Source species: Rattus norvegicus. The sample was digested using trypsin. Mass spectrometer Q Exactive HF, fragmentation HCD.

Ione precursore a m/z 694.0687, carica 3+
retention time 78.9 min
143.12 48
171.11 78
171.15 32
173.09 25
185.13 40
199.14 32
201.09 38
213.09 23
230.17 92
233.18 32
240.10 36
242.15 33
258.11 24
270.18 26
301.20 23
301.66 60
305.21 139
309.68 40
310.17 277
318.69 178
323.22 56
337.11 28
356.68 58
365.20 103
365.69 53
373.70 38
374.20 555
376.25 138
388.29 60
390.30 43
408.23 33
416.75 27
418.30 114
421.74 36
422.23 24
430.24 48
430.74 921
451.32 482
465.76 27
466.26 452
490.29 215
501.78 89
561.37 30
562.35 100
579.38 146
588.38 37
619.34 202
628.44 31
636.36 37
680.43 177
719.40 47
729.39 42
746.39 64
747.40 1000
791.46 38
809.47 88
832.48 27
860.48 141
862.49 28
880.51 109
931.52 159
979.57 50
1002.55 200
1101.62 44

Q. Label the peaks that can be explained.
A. 143.12: AV-CO internal, 171.11: AV internal, 171.15: VV-CO internal, 173.09: AE-CO internal, 185.13: LA internal, 199.14: VV internal, 201.09: AE internal, 240.10: EQ-H2O internal, 242.15: QL internal, 258.11: EQ internal, 270.18: AVV internal, 305.21: tag ion, 376.25: b1+, 451.32: y1+, 490.29: b2+, 561.37: y2-H2O+, 562.35: y2-NH3+, 579.38: y2+, 619.34: b3+, 680.43: y3+, 719.40: a4+, 729.39: b4-H2O+, 747.40: b4+, 791.46: y4-H2O+, 809.47: y4+, 832.48: a5+, 860.48: b5+, 862.49: y5-H2O+, 880.51: y5+, 931.52: b6+, 979.57: y6+, 1002.55: b7+, 1101.62: b8+

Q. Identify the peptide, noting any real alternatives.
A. (+304.21)-ANEQLAAVVAETQK(+304.21) (confidence 0.99)